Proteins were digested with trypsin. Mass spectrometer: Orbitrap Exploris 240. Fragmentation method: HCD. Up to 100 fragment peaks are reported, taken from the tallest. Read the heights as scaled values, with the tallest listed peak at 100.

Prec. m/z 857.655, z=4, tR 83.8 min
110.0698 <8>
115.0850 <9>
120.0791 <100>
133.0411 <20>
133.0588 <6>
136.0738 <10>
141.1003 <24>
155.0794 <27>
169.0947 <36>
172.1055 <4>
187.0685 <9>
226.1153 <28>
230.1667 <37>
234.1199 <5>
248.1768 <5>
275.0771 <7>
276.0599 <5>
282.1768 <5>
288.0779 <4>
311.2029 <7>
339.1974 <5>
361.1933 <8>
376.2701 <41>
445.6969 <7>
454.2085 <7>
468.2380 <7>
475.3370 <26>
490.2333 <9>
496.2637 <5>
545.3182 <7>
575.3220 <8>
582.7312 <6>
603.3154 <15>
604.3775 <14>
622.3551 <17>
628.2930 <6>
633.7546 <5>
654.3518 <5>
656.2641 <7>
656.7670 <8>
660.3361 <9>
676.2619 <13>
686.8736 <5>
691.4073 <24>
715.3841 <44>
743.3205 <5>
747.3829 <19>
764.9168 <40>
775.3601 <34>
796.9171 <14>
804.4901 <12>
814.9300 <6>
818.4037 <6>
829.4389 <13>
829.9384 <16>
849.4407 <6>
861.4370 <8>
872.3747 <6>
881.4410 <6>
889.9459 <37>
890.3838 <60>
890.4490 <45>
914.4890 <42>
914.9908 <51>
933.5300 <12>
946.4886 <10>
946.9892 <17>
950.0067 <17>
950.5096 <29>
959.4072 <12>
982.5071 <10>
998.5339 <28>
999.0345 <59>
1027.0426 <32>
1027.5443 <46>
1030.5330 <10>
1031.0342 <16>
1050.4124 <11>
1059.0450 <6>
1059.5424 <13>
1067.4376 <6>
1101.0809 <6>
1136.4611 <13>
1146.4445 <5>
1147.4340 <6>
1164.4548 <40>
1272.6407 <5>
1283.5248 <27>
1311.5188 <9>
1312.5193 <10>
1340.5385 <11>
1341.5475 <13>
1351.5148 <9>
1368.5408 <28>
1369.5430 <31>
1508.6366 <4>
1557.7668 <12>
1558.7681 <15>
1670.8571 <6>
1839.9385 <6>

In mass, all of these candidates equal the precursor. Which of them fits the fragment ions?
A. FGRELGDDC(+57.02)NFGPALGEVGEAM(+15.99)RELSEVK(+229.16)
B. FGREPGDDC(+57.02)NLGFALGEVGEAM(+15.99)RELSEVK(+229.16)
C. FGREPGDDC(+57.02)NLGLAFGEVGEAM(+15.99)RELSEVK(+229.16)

A, which is FGRELGDDC(+57.02)NFGPALGEVGEAM(+15.99)RELSEVK(+229.16).

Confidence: 99%
Identified fragments: 120.08 (imm F) | 133.04 (imm C(cam)) | 226.12 (internal GPA) | 230.17 (tag ion) | 282.18 (internal PAL) | 288.08 (internal GDD) | 339.20 (internal GPAL) | 361.19 (b3) | 376.27 (y1) | 445.70 (b8²⁺) | 468.24 (internal PALGE) | 475.34 (y2) | 490.23 (b4) | 545.32 (y7²⁺) | 575.32 (a5) | 582.73 (b10²⁺) | 603.32 (b5) | 604.38 (y3) | 622.36 (y9-CH4SO²⁺) | 654.35 (y9²⁺) | 656.26 (b11²⁺) | 656.77 (b11²⁺+i) | 660.34 (b6) | 676.26 (b12-NH3²⁺) | 691.41 (y4) | 715.38 (y11-CH4SO²⁺) | 747.38 (y11²⁺) | 764.92 (y12-CH4SO²⁺) | 775.36 (b7) | 796.92 (y12²⁺) | 804.49 (y5) | 829.44 (y13-CH4SO²⁺) | 829.94 (y13-CH4SO²⁺+i) | 861.44 (y13²⁺) | 872.37 (b8-H2O) | 881.44 (y14-NH3²⁺) | 889.95 (y14²⁺) | 890.38 (b8) | 890.45 (y14²⁺+i) | 914.49 (y15-CH4SO²⁺) | 914.99 (y15-CH4SO²⁺+i) | 933.53 (y6) | 946.49 (y15²⁺) | 946.99 (y15²⁺+i) | 959.41 (b18-NH3²⁺) | 998.53 (y17-CH4SO²⁺) | 999.03 (y17-CH4SO²⁺+i) | 1027.04 (y18-CH4SO²⁺) | 1027.54 (y18-CH4SO²⁺+i) | 1030.53 (y17²⁺) | 1031.03 (y17²⁺+i) | 1050.41 (b9) | 1059.05 (y18²⁺) | 1059.54 (y18²⁺+i) | 1136.46 (a10) | 1146.44 (b10-H2O) | 1147.43 (b10-NH3) | 1164.45 (b10) | 1283.52 (a11) | 1311.52 (b11) | 1312.52 (b11+i) | 1340.54 (a12) | 1341.55 (a12+i) | 1351.51 (b12-NH3) | 1368.54 (b12) | 1369.54 (b12+i)